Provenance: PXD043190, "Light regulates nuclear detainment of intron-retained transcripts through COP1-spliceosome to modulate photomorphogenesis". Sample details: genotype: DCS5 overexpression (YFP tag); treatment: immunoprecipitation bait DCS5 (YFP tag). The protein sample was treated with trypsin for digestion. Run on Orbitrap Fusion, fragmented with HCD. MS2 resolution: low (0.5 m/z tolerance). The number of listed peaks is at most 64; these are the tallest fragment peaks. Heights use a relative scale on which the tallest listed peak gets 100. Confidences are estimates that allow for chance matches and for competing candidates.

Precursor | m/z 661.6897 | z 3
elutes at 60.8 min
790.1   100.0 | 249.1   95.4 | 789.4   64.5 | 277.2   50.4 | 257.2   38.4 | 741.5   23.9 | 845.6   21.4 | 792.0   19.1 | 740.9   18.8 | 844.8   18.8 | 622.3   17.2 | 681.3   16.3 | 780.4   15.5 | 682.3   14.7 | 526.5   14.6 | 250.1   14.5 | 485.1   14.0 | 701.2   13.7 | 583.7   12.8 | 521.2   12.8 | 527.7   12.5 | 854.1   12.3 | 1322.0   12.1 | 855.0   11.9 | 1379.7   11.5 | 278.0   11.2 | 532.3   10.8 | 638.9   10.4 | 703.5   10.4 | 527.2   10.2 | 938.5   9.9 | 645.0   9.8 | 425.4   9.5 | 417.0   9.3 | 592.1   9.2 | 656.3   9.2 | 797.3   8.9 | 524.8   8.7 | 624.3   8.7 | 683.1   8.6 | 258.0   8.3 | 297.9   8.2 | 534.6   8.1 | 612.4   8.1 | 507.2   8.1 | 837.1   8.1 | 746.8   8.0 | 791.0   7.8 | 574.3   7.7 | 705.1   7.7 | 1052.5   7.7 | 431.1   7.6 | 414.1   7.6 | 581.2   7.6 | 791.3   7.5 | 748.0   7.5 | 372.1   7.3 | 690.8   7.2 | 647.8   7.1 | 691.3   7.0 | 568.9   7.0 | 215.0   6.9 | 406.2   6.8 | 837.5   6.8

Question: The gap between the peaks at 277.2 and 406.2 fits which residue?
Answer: A residue mass of 129.0, that of glutamate (E), matches the observed gap of 129.0.

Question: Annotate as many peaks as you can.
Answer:
  249.1 a2
  789.4 y14^2+
  277.2 b2
  257.2 y2
  740.9 y13^2+ or b13-H2O^2+
  681.3 y6
  780.4 y14-H2O^2+
  526.5 y9^2+
  485.1 y4
  854.1 y15^2+
  1379.7 y12
  938.5 y8
  372.1 y3
  690.8 y12^2+
  691.3 b6
  406.2 b3
  837.5 y7

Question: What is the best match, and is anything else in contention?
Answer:
  YLEPTSQLLTRPVLDTH [99%]

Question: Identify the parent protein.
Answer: Translocase of chloroplast 159, chloroplastic (TOC159, O81283), residues 1249 to 1265 (other genes whose proteins hold it: 4).

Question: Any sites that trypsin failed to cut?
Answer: It has none.

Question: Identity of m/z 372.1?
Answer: Peak at m/z 372.1, assigned y3: the last 3 residues (DTH), charge 1+.